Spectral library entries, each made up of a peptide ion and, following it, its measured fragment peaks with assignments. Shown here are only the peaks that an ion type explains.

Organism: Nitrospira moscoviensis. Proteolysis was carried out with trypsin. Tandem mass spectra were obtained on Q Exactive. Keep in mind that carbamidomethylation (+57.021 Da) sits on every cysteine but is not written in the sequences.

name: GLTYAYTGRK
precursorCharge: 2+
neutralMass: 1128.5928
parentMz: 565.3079
Ion m/z,rel_int %,label
84.082,36,Imm-K-NH3
86.097,100,Imm-L/I
112.088,10,Imm-R-NH3
129.103,31,y1-H2O
130.087,9,y1-NH3
136.076,59,Imm-Y
143.118,92,a2
147.112,15,y1
171.113,58,b2
244.166,7,a3
254.151,34,b3-H2O
272.161,38,b3
318.145,4,TYA-H2O internal
336.155,6,TYA internal
343.208,5,y3-NH3
348.195,6,y6 2+
360.236,11,y3
417.211,5,b4-H2O
429.729,7,y7 2+
444.258,7,y4-NH3
461.286,15,y4
480.247,6,y8 2+
606.330,6,y5-H2O
624.347,54,y5
677.374,6,y6-H2O
678.357,10,y6-NH3
695.385,83,y6
858.449,34,y7
959.500,16,y8
Confidence: 99%

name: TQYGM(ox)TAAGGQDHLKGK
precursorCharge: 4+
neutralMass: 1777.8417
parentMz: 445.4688
Ion m/z,rel_int %,label
129.103,100,y1-H2O
130.087,46,y1-NH3
136.076,91,Imm-Y
147.113,50,y1
186.088,10,AGG internal
186.125,9,y2-H2O
204.135,59,y2
212.104,8,b2-H2O
230.114,43,b2
314.219,9,y3-H2O
332.229,27,y3
366.178,11,DHL internal
368.129,8,YGM(ox) internal
441.744,11,y8 2+
450.201,18,b4
461.253,8,y9-H2O 2+
461.746,9,y9-NH3 2+
470.255,29,y9 2+
496.770,10,y10-H2O 2+
505.774,28,y10 2+
582.378,13,y5
597.236,8,b5
680.277,8,b6-H2O
697.403,13,y6
939.499,9,y9
Confidence: 99%

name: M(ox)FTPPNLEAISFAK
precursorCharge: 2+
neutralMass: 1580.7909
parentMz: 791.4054
Ion m/z,rel_int %,label
120.081,29,Imm-F
129.103,27,y1-H2O
130.087,11,y1-NH3
147.113,17,y1
171.113,7,TP-CO internal
181.097,3,TP-H2O internal
185.129,5,AI internal
199.108,5,TP internal
200.140,5,y2-H2O
201.124,4,y2-NH3
212.103,7,PN internal
218.150,13,y2
228.135,3,NL internal
231.113,71,b2-CH4SO
249.124,5,FT internal
267.116,28,a2
295.112,100,b2
309.156,9,PPN internal
325.188,4,PNL internal
332.161,26,b3-CH4SO
365.220,4,y3
378.148,3,b3-H2O
396.159,28,b3
422.243,8,PPNL internal
452.251,15,y4
454.232,4,PNLE internal
525.267,7,PNLEA internal
545.305,6,y10 2+
551.283,15,PPNLE internal
565.338,7,y5
593.828,24,y11 2+
622.320,16,PPNLEA internal
636.375,10,y6
638.355,3,PNLEAI internal
765.422,6,y7
878.497,6,y8
992.537,6,y9
1089.594,14,y10
1168.632,3,y11-H2O
1186.648,34,y11
1287.694,4,y12
Confidence: 99%

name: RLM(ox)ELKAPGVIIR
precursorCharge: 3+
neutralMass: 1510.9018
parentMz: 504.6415
Ion m/z,rel_int %,label
127.087,15,b2-NH3 2+
157.109,10,y1-H2O
158.093,10,y1-NH3
175.119,68,y1
226.119,9,APG internal
254.150,9,PGV internal
288.203,10,y2
327.719,44,y6 2+
367.235,9,PGVI internal
401.289,19,y3
482.272,13,b4-CH4SO
500.356,15,y4
546.273,37,b4
557.380,55,y5
595.357,14,b5-CH4SO
631.362,8,a5
654.432,100,y6
659.354,26,b5
723.453,14,b6-CH4SO
725.463,27,y7
787.449,10,b6
Confidence: 99%